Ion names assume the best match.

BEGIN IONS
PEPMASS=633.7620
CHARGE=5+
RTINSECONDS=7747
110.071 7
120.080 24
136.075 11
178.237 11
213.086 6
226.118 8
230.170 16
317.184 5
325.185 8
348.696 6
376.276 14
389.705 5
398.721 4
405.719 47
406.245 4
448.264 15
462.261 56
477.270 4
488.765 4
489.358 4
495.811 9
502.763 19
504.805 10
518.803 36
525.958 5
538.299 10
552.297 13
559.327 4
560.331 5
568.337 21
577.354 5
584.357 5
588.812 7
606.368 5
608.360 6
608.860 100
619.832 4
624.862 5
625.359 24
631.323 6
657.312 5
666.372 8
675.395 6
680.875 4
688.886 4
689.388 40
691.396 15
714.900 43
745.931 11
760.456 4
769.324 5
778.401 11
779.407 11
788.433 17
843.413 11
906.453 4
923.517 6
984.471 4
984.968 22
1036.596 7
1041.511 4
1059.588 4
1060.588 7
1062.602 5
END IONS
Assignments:
* 376.276 = y1 +K(tmt)
* 317.184 = y3^2+ +PC(cam)
* 495.811 = y4^2+ +K(tmt)
* 560.331 = y5^2+ +E
* 608.860 = y6^2+ +P
* 406.245 = y6^3+
* 666.372 = y7^2+ +D
* 714.900 = y8^2+ +P
* 788.433 = y9^2+ +F
* 525.958 = y9^3+
* 559.327 = b3 +(tmt)-IDT
* 348.696 = b4^2+ +H
* 405.719 = b5^2+ +N
* 923.517 = b6 +I
* 462.261 = b6^2+
* 1036.596 = b7 +I
* 518.803 = b7^2+
* 568.337 = b8^2+ +V
* 625.359 = b9^2+ +N
* 689.388 = b10^2+ +Q
* 745.931 = b11^2+ +L
* 680.875 = b10-NH3^2+
* 213.086 = int(PD)
* 584.357 = int(PEK(tmt))
* 110.071 = immonium H
* 120.080 = immonium F
* 230.170 = intact tag
Proposed peptide: (tmt)-IDTHNIIVNQLVFPDPEK(tmt)PC(cam)K(tmt)
ID confidence: confident, 99%
Modifications: a TMT 6/10/11-plex tag on the N-terminus, a TMT 6/10/11-plex tag on K18, carbamidomethylation on C20 and a TMT 6/10/11-plex tag on K21; Elemental formula: C135[13C]12H237N32[15N]3O39S; Calculated mass: 3163.7672 Da; Source protein: ArsA/GET3 Anion-transporting ATPase-like domain-containing protein (GET3, A0ABI8AKK6); Protein positions: 270-290; Species: Felis catus

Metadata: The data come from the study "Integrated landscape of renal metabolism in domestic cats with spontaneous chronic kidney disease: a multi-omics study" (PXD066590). This sample is of Felis catus origin. Conditions of this sample: material: kidney medulla. Digestion was done with trypsin. Tandem mass spectra were obtained on Orbitrap Fusion Lumos.